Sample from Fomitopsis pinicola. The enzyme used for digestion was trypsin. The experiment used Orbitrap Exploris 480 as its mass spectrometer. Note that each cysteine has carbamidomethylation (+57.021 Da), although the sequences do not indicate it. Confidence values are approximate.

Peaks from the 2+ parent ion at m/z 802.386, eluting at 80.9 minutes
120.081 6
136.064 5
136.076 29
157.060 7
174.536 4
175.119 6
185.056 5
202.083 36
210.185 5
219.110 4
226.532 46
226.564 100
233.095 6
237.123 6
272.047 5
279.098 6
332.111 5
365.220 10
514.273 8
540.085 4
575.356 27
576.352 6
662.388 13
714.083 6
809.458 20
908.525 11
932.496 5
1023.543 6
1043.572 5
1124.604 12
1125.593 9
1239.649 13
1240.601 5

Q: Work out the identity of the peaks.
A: 120.081 imm. F; 136.076 imm. Y; 185.056 b2-NH3; 202.083 b2; 279.098 int(YD); 332.111 int(DTD); 365.220 y3; 575.356 y5; 662.388 y6; 809.458 y7; 908.525 y8; 1124.604 y10

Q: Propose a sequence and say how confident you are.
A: SNYDTDVFSPIFAK 99%

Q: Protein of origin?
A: Alanine--tRNA ligase (ALA1, A0A165KYU9, Daedalea quercina), residues 283 to 296; the same sequence is also encoded elsewhere (other genes: 1).

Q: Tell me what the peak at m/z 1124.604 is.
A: The peak at m/z 1124.604 is the ion y10, which here means the last 10 residues (TDVFSPIFAK), charge 1+.

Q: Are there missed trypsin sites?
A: Zero missed sites.

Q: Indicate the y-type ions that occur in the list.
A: y3, y5, y6, y7, y8 and y10.